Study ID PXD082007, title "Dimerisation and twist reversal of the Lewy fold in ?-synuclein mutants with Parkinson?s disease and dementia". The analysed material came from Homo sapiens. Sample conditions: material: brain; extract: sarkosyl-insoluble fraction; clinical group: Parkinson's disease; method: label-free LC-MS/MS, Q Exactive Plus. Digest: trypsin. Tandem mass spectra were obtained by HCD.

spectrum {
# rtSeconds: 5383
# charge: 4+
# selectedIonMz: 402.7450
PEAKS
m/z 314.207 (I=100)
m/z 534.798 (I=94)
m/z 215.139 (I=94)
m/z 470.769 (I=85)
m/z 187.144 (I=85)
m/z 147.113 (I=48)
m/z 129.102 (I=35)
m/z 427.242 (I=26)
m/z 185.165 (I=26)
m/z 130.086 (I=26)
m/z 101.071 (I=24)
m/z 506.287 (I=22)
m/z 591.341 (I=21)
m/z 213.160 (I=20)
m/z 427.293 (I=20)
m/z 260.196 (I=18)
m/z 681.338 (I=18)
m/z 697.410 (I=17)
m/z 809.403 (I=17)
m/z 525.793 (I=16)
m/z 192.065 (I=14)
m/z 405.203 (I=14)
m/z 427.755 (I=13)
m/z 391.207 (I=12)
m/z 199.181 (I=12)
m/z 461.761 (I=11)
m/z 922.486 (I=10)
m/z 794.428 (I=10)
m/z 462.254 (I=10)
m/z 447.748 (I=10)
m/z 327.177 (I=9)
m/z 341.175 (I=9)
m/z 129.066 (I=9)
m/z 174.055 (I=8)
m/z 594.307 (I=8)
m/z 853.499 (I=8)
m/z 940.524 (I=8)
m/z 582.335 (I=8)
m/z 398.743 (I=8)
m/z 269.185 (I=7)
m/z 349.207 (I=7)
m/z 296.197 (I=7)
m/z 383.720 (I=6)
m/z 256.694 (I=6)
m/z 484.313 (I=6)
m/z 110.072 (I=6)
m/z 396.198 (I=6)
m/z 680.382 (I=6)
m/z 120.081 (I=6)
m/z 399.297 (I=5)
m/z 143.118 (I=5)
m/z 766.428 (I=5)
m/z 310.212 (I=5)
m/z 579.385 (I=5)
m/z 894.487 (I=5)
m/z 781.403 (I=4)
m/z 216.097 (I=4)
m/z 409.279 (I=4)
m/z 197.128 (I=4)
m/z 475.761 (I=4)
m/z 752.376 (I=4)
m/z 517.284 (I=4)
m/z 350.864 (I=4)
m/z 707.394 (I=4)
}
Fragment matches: 147.113 y1 +K; 260.196 y2 +I; 697.410 y6; 349.207 y6 2+; 398.743 y7 2+ +V; 853.499 y8 +G; 940.524 y9 +S; 470.769 y9 2+; 506.287 y10 2+ +A; 534.798 y11 2+ +G; 591.341 y12 2+ +I; 215.139 b2 +TL; 314.207 b3 +V; 427.293 b4 +L; 129.102 y1-H2O; 130.086 y1-NH3; 680.382 y6-NH3; 461.761 y9-H2O 2+; 462.254 y9-NH3 2+; 525.793 y11-H2O 2+; 582.335 y12-H2O 2+; 197.128 b2-H2O; 296.197 b3-H2O; 409.279 b4-H2O; 579.385 b6-H2O; 187.144 a2; 399.297 a4; 101.071 int. GA-CO; 129.066 int. GA; 185.165 int. LV-CO; 213.160 int. LV; 216.097 int. GAS; 110.072 imm H
Proposed peptides:
1. TLVLIGASGVGRSHIK (prob. 0.99)
Calculated monoisotopic mass: 1606.9519 Da
Mass error: -0.6 ppm
Protein match: 55 kDa erythrocyte membrane protein (MPP1, Q00013)
Location: 284-299
Protein's organism: Homo sapiens
Residues the ladder does not order: T1-L2, G11-H14